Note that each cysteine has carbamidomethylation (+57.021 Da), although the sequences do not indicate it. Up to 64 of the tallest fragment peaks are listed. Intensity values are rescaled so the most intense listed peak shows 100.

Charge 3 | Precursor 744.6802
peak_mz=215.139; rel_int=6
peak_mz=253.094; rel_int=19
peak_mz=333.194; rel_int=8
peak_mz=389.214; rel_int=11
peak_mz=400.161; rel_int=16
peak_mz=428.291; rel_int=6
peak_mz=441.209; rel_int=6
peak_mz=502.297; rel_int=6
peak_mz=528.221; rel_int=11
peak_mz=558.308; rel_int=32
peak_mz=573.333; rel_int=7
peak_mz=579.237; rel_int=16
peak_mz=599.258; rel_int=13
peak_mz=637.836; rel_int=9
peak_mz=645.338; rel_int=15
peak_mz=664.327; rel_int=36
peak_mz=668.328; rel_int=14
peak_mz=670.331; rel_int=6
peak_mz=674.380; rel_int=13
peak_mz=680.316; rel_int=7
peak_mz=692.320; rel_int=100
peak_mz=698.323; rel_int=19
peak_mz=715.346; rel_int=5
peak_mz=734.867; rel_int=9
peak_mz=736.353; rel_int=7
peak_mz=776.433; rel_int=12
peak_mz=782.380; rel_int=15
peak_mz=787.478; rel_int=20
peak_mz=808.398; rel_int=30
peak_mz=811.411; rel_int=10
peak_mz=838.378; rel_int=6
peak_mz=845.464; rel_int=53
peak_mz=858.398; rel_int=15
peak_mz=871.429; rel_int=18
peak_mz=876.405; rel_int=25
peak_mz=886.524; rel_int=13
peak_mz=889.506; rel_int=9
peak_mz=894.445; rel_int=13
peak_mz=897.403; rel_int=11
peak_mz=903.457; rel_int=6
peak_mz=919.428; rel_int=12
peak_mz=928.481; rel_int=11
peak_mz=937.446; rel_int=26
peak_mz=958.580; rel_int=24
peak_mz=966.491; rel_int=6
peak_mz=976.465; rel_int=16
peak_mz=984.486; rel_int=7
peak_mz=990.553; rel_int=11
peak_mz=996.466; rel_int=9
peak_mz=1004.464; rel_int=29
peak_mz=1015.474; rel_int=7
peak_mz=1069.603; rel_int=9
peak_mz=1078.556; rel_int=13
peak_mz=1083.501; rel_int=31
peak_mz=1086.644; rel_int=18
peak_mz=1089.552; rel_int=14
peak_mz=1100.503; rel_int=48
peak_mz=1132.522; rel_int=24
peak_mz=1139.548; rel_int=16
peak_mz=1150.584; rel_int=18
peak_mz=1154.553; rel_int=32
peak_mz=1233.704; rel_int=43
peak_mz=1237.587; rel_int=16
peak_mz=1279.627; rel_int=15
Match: CRDFLPSQQYEYSPQWK
Estimated confidence: 0.99
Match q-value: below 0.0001
Protein match: 2-oxoglutarate dehydrogenase, mitochondrial (BN1205_103920, A0A125YTY5)
Protein positions: 645-661
Taxon: Toxoplasma gondii
Observed mass: 2231.019 Da
Residues the ladder does not order: C1-F4, P6-S7, P14-Q15, W16-K17
What each peak is: 333.194 [y2]; 441.209 [int. PSQQ]; 558.308 [y4]; 579.237 [b4]; 645.338 [y5]; 664.327 [a5]; 692.320 [b5]; 808.398 [y6]; 858.398 [b7-H2O]; 876.405 [b7]; 919.428 [y7-H2O]; 937.446 [y7]; 976.465 [a8]; 1004.464 [b8]; 1100.503 [y8]; 1132.522 [b9]

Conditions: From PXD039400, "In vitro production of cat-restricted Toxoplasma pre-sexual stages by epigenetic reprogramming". Species listed for the study: Homo sapiens and Toxoplasma gondii RH. Experimental condition: strain: RH AP2XII-1 mAID / AP2XI-2 mAID; material: infected human foreskin fibroblast cells; genotype: AP2XII-1 and AP2XI-2 conditional double knockdown (auxin-inducible degron); treatment: indole-3-acetic acid (AP2 depletion); time: 48 h; medium: DMEM with 10% fetal bovine serum. Digestion was done with trypsin. Analysis was carried out on Q Exactive HF.